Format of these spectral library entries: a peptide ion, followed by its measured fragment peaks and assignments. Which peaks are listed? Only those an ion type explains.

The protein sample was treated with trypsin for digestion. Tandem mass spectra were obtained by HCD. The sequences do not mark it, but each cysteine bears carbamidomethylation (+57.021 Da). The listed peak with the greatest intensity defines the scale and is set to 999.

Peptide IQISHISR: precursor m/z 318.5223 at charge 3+
	84.045|39 "immonium Q-NH3"
	86.097|999 "immonium L/I"
	101.071|25 "immonium Q"
	110.072|94 "immonium H"
	112.087|19 "immonium R-NH3"
	158.092|17 "y(1)-NH3"
	175.119|89 "y(1)"
	197.103|20 "internal-SH-CO"
	214.155|81 "a(2)"
	224.140|16 "b(2)-H2O"
	225.098|55 "internal-SH"
	225.122|16 "b(2)-NH3"
	242.148|13 "b(2)"
	256.650|141 "y(4)++"
	262.151|101 "y(2)"
	291.161|19 "y(5)-H2O++"
	300.166|111 "y(5)++"
	338.183|29 "internal-ISH"
	375.235|163 "y(3)"
	411.731|68 "y(7)-H2O++"
	412.225|113 "y(7)-NH3++"
	512.294|68 "y(4)"
	599.325|184 "y(5)"
Assignment confidence: secure

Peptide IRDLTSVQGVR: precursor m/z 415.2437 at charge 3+
	86.097|999 "immonium L/I"
	101.071|118 "immonium Q"
	112.087|52 "immonium R-NH3"
	158.092|104 "y(1)-NH3"
	175.119|393 "y(1)"
	257.161|49 "y(2)-NH3"
	385.217|107 "b(3)"
	441.253|60 "y(4)-H2O"
	442.239|200 "y(4)-NH3"
	459.267|596 "y(4)"
	498.300|62 "b(4)"
	558.335|81 "y(5)"
	581.337|73 "b(5)-H2O"
	599.347|56 "b(5)"
	645.367|102 "y(6)"
	658.389|81 "a(6)"
	668.372|247 "b(6)-H2O"
	686.382|245 "b(6)"
Assignment confidence: secure

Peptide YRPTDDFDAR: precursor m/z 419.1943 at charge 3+
	88.040|150 "immonium D"
	112.087|110 "immonium R-NH3"
	120.081|999 "immonium F"
	136.076|312 "immonium Y"
	158.092|139 "y(1)-NH3"
	175.119|855 "y(1)"
	229.130|56 "y(2)-NH3"
	246.156|915 "y(2)"
	296.124|62 "internal-PTD-H2O"
	303.145|499 "b(2)-NH3"
	314.134|69 "internal-PTD"
	320.171|255 "b(2)"
	361.182|502 "y(3)"
	429.162|107 "internal-PTDD"
	500.261|55 "b(4)-H2O"
	508.252|163 "y(4)"
	518.273|57 "b(4)"
	623.271|90 "y(5)"
	633.295|188 "b(5)"
	748.325|346 "b(6)"
Assignment confidence: secure

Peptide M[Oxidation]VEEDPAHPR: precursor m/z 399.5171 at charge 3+
	84.045|277 "immonium E-H2O"
	102.055|816 "immonium E"
	110.072|826 "immonium H"
	112.087|119 "immonium R-NH3"
	158.092|112 "y(1)-NH3"
	175.119|589 "y(1)"
	205.119|256 "y(3)++"
	219.115|434 "a(2)"
	247.109|177 "b(2)"
	272.171|999 "y(2)"
	289.163|732 "y(5)++"
	346.676|53 "y(6)++"
	378.182|51 "precursor-CH4SO+++"
	409.230|554 "y(3)"
	480.267|294 "y(4)"
	556.222|184 "b(5)-CH4SO"
	577.318|625 "y(5)"
	724.314|51 "b(7)-CH4SO"
Assignment confidence: secure